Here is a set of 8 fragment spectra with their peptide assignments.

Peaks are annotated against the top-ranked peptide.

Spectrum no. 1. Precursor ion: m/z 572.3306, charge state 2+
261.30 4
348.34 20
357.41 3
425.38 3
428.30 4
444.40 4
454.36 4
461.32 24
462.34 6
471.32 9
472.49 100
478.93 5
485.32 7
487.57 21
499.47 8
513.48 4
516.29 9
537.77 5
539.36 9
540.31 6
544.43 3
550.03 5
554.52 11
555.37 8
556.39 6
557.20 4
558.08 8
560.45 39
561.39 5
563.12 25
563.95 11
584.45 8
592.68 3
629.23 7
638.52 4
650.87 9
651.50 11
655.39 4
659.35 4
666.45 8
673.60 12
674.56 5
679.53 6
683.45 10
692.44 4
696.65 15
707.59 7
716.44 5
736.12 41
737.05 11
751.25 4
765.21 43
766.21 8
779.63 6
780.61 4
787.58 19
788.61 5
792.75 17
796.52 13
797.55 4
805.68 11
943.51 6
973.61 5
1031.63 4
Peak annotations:
| m/z | ion |
|---|---|
| 261.30 | y_2+ |
| 348.34 | y_3+ |
| 357.41 | b_3+ |
| 444.40 | y_4-NH3+ |
| 454.36 | b_4-NH3+ |
| 461.32 | y_4+ |
| 462.34 | y_4+ iso1 |
| 471.32 | b_4+ |
| 487.57 | y_8++ |
| 560.45 | y_5+ |
| 561.39 | y_5+ iso1 |
| 584.45 | b_5+ |
| 666.45 | b_6-NH3+ |
| 673.60 | y_6+ |
| 674.56 | y_6+ iso1 |
| 683.45 | b_6+ |
| 787.58 | y_7+ |
| 788.61 | y_7+ iso1 |
| 796.52 | b_7+ |
| 797.55 | b_7+ iso1 |
| 973.61 | y_8+ |
Proposed sequence: LGWNLVLSNK
Match probability: 0.99
PTMs: none; Chemical formula: C53H86N14O14; Mass error: +1.6 ppm; Backbone bonds with an ion: 7 of 9

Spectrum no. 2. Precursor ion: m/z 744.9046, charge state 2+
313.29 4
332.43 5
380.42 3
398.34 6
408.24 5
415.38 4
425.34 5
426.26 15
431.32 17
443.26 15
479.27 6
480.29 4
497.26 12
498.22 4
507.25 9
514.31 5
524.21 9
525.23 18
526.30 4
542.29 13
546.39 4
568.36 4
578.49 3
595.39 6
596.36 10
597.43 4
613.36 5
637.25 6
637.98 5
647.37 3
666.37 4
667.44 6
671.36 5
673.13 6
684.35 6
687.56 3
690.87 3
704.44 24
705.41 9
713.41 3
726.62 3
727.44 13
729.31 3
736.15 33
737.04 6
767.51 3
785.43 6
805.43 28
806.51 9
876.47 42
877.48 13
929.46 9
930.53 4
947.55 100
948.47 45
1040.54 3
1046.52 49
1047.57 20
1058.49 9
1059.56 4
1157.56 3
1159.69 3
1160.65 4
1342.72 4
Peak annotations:
| m/z | ion |
|---|---|
| 425.34 | b_5-H2O+ |
| 426.26 | b_5-NH3+ |
| 431.32 | y_4+ |
| 443.26 | b_5+ |
| 514.31 | a_6+ |
| 524.21 | b_6-H2O+ |
| 525.23 | b_6-NH3+ |
| 526.30 | b_6-NH3+ iso1 |
| 542.29 | b_6+ |
| 546.39 | y_5+ |
| 595.39 | b_7-H2O+ |
| 596.36 | b_7-NH3+ |
| 597.43 | b_7-NH3+ iso1 |
| 613.36 | b_7+ |
| 647.37 | y_6+ |
| 666.37 | b_8-H2O+ |
| 667.44 | b_8-NH3+ |
| 684.35 | b_8+ |
| 704.44 | y_7+ |
| 705.41 | y_7+ iso1 |
| 736.15 | precursor-H2O++ |
| 767.51 | b_9-H2O+ |
| 785.43 | b_9+ |
| 805.43 | y_8+ |
| 806.51 | y_8+ iso1 |
| 876.47 | y_9+ |
| 877.48 | y_9+ iso1 |
| 929.46 | y_10-H2O+ |
| 947.55 | y_10+ |
| 948.47 | y_10+ iso1 |
| 1040.54 | b_12-H2O+ |
| 1046.52 | y_11+ |
| 1047.57 | y_11+ iso1 |
| 1058.49 | b_12+ |
| 1059.56 | b_12+ iso1 |
| 1157.56 | b_13+ |
| 1159.69 | y_12+ |
| 1342.72 | b_15+ |
Proposed sequence: SGANLVAATGTDVGKK
Match probability: 0.99
PTMs: none; Chemical formula: C62H109N19O23; Mass error: +0.2 ppm; Backbone bonds with an ion: 11 of 15

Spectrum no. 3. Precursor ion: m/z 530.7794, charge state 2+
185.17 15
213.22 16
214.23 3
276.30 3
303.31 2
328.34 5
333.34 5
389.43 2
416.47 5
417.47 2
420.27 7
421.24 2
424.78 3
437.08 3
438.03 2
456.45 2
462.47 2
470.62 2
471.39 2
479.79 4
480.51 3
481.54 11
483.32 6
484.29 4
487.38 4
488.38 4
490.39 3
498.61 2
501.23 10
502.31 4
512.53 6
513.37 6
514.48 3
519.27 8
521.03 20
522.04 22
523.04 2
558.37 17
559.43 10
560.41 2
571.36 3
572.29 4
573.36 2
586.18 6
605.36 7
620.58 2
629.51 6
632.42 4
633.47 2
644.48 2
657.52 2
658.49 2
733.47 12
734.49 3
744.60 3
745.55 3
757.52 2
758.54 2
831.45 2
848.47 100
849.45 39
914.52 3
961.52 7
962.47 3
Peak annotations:
| m/z | ion |
|---|---|
| 185.17 | a_2+ |
| 213.22 | b_2+ |
| 276.30 | y_2+ |
| 303.31 | y_5++ |
| 328.34 | b_3+ |
| 424.78 | y_7++ |
| 481.54 | y_8++ |
| 490.39 | y_4+ |
| 522.04 | precursor-H2O++ |
| 571.36 | b_5+ |
| 605.36 | y_5+ |
| 733.47 | y_6+ |
| 734.49 | y_6+ iso1 |
| 848.47 | y_7+ |
| 849.45 | y_7+ iso1 |
| 914.52 | b_8+ |
| 961.52 | y_8+ |
| 962.47 | y_8+ iso1 |
Proposed sequence: VLDQDTIEK
Match probability: 0.99
PTMs: none; Chemical formula: C45H77N11O18; Mass error: -0.5 ppm; Backbone bonds with an ion: 7 of 8

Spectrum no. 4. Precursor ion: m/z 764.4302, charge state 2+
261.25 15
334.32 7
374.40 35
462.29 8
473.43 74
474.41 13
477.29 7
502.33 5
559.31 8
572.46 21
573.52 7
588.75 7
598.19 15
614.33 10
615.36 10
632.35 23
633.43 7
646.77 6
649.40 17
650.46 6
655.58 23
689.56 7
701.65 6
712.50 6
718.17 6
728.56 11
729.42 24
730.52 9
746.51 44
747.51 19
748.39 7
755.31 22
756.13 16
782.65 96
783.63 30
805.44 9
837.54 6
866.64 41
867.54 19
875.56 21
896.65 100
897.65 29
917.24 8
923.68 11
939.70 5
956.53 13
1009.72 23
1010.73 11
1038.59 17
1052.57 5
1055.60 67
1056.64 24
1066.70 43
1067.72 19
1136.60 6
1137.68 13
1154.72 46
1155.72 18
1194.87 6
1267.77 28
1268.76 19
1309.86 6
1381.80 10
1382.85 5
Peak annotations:
| m/z | ion |
|---|---|
| 261.25 | y_2+ |
| 334.32 | b_3+ |
| 374.40 | y_3+ |
| 462.29 | b_4+ |
| 473.43 | y_4+ |
| 474.41 | y_4+ iso1 |
| 502.33 | b_5-NH3+ |
| 572.46 | y_5+ |
| 573.52 | y_5+ iso1 |
| 598.19 | y_11++ |
| 614.33 | b_6-H2O+ |
| 615.36 | b_6-NH3+ |
| 632.35 | b_6+ |
| 633.43 | b_6+ iso1 |
| 655.58 | y_12++ |
| 729.42 | b_7-NH3+ |
| 730.52 | b_7-NH3+ iso1 |
| 746.51 | b_7+ |
| 747.51 | b_7+ iso1 |
| 755.31 | precursor-H2O++ |
| 782.65 | y_7+ |
| 783.63 | y_7+ iso1 |
| 896.65 | y_8+ |
| 897.65 | y_8+ iso1 |
| 956.53 | b_9+ |
| 1009.72 | y_9+ |
| 1010.73 | y_9+ iso1 |
| 1038.59 | b_10-NH3+ |
| 1055.60 | b_10+ |
| 1056.64 | b_10+ iso1 |
| 1066.70 | y_10+ |
| 1067.72 | y_10+ iso1 |
| 1136.60 | b_11-H2O+ |
| 1137.68 | b_11-NH3+ |
| 1154.72 | b_11+ |
| 1155.72 | b_11+ iso1 |
| 1194.87 | y_11+ |
| 1267.77 | b_12+ |
| 1268.76 | b_12+ iso1 |
| 1309.86 | y_12+ |
| 1381.80 | b_13+ |
| 1382.85 | b_13+ iso1 |
Proposed sequence: AFDQGLNPIVVINK
Match probability: 0.99
PTMs: none; Chemical formula: C70H114N18O20; Mass error: +0.1 ppm; Backbone bonds with an ion: 11 of 13

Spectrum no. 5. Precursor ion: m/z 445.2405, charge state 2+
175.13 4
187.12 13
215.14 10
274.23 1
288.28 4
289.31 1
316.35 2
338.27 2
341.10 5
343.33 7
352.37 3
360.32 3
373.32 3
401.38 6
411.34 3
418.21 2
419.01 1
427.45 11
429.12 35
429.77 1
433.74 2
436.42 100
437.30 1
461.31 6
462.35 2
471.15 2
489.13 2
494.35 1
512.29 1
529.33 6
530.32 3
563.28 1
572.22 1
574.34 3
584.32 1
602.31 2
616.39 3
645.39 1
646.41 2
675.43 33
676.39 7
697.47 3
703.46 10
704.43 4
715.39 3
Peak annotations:
| m/z | ion |
|---|---|
| 175.13 | y_1+ |
| 187.12 | b_2+ |
| 288.28 | y_2+ |
| 352.37 | y_6++ |
| 401.38 | y_3+ |
| 436.42 | precursor-H2O++ |
| 461.31 | a_5+ |
| 529.33 | y_4+ |
| 530.32 | y_4+ iso1 |
| 574.34 | a_6+ |
| 602.31 | b_6+ |
| 616.39 | y_5+ |
| 697.47 | b_7-H2O+ |
| 703.46 | y_6+ |
| 704.43 | y_6+ iso1 |
| 715.39 | b_7+ |
Proposed sequence: ADSSQLLR
Match probability: 0.99
PTMs: none; Chemical formula: C36H64N12O14; Mass error: -0.1 ppm; Backbone bonds with an ion: 6 of 7

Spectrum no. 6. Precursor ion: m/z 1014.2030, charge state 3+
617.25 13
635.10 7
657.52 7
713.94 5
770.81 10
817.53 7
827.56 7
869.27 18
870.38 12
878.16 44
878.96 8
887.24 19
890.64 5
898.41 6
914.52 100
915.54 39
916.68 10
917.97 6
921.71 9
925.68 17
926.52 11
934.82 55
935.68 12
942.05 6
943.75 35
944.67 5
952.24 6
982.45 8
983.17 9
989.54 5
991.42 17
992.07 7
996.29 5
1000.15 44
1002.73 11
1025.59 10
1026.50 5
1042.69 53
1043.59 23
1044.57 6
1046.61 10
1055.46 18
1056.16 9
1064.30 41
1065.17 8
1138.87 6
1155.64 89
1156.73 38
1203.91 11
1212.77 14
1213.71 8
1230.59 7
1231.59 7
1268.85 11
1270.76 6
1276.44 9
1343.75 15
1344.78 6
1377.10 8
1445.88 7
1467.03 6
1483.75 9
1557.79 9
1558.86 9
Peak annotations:
| m/z | ion |
|---|---|
| 617.25 | y_5+ |
| 635.10 | y_11++ |
| 713.94 | b_14-H2O++ |
| 817.53 | y_7+ |
| 827.56 | b_16-H2O++ |
| 878.16 | b_17-H2O++ |
| 887.24 | b_17++ |
| 914.52 | y_8+ |
| 915.54 | y_8+ iso1 |
| 934.82 | b_18-H2O++ |
| 943.75 | b_18++ |
| 991.42 | b_19-H2O++ or b_19-NH3++ |
| 1000.15 | b_19++ |
| 1025.59 | y_9-NH3+ |
| 1026.50 | y_9-NH3+ iso1 |
| 1042.69 | y_9+ |
| 1043.59 | y_9+ iso1 |
| 1056.16 | y_19++ |
| 1064.30 | b_20++ |
| 1155.64 | y_10+ |
| 1156.73 | y_10+ iso1 |
| 1203.91 | b_23-H2O++ |
| 1212.77 | b_23++ |
| 1230.59 | b_12+ |
| 1231.59 | b_12+ iso1 |
| 1268.85 | y_11+ |
| 1270.76 | y_23++ |
| 1343.75 | b_13+ |
| 1344.78 | b_13+ iso1 |
| 1483.75 | y_13+ |
| 1557.79 | b_15+ |
| 1558.86 | b_15+ iso1 |
Proposed sequence: ITGNDADDKTAQITINTIIQPTVNLTNR
Match probability: 0.90
PTMs: none; Chemical formula: C128H218N38O47; Mass error: +1.2 ppm; Backbone bonds with an ion: 11 of 27

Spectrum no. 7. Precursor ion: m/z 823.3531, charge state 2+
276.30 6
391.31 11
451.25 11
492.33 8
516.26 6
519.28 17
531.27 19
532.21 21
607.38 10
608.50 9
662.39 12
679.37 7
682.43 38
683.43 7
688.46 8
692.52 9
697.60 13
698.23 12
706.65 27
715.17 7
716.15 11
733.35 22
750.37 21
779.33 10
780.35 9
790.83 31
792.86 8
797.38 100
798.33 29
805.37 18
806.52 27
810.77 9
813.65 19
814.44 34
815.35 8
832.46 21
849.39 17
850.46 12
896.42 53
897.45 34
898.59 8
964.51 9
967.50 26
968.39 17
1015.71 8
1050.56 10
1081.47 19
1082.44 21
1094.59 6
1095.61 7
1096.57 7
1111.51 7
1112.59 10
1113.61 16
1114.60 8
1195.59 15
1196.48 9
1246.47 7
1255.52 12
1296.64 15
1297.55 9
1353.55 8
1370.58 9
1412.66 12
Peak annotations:
| m/z | ion |
|---|---|
| 276.30 | y_2+ |
| 391.31 | y_3+ |
| 451.25 | b_4+ |
| 519.28 | y_4+ |
| 662.39 | b_6-NH3+ |
| 679.37 | b_6+ |
| 682.43 | y_5+ |
| 683.43 | y_5+ iso1 |
| 706.65 | y_12++ |
| 733.35 | b_7-NH3+ |
| 750.37 | b_7+ |
| 779.33 | y_6-H2O+ |
| 797.38 | y_6+ |
| 798.33 | y_6+ iso1 |
| 814.44 | precursor-H2O++ |
| 832.46 | b_8-NH3+ |
| 849.39 | b_8+ |
| 896.42 | y_7+ |
| 897.45 | y_7+ iso1 |
| 964.51 | b_9+ |
| 967.50 | y_8+ |
| 968.39 | y_8+ iso1 |
| 1081.47 | y_9+ |
| 1195.59 | y_10+ |
| 1196.48 | y_10+ iso1 |
| 1255.52 | b_11+ |
| 1296.64 | y_11+ |
| 1297.55 | y_11+ iso1 |
| 1353.55 | b_12-NH3+ |
| 1370.58 | b_12+ |
Proposed sequence: AYDTNNAVDYQDEK
Match probability: 0.99
PTMs: none; Chemical formula: C69H100N18O29; Mass error: +0.8 ppm; Backbone bonds with an ion: 11 of 13

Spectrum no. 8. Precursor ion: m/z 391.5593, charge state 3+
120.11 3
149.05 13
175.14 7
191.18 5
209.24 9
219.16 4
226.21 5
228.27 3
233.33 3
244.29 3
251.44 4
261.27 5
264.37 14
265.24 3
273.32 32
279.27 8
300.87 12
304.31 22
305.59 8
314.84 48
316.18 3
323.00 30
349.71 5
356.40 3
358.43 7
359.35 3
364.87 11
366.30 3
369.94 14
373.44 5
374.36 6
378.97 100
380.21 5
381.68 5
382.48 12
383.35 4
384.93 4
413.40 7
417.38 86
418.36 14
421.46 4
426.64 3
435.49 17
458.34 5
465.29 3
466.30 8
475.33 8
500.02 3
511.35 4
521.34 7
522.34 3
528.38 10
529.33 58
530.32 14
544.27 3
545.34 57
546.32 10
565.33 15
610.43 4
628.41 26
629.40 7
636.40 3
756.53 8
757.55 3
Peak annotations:
| m/z | ion |
|---|---|
| 175.14 | y_1+ |
| 209.24 | y_3++ |
| 226.21 | b_2-H2O+ |
| 244.29 | b_2+ |
| 273.32 | y_4++ |
| 304.31 | y_2+ |
| 314.84 | b_6++ |
| 323.00 | y_5++ |
| 358.43 | y_6++ |
| 369.94 | b_7-H2O++ |
| 378.97 | b_7++ |
| 417.38 | y_3+ |
| 418.36 | y_3+ iso1 |
| 435.49 | b_8++ |
| 458.34 | b_4+ |
| 500.02 | b_9++ |
| 511.35 | b_5-H2O+ |
| 528.38 | y_4-NH3+ |
| 529.33 | b_5+ or y_9++ |
| 545.34 | y_4+ |
| 546.32 | y_4+ iso1 |
| 610.43 | b_6-H2O+ |
| 628.41 | b_6+ |
| 629.40 | b_6+ iso1 |
| 756.53 | b_7+ |
| 757.55 | b_7+ iso1 |
Proposed sequence: DKTIAVQIER
Match probability: 0.99
PTMs: none; Chemical formula: C50H89N15O17; Mass error: -0.0 ppm; Backbone bonds with an ion: 7 of 9

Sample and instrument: The study's record names Bathymodiolus thermophilus and Bathymodiolus azoricus. Conditions of this sample: material: gill tissue. Protease for the digest: trypsin. Fragment masses are of low resolution, good to about 0.5 m/z.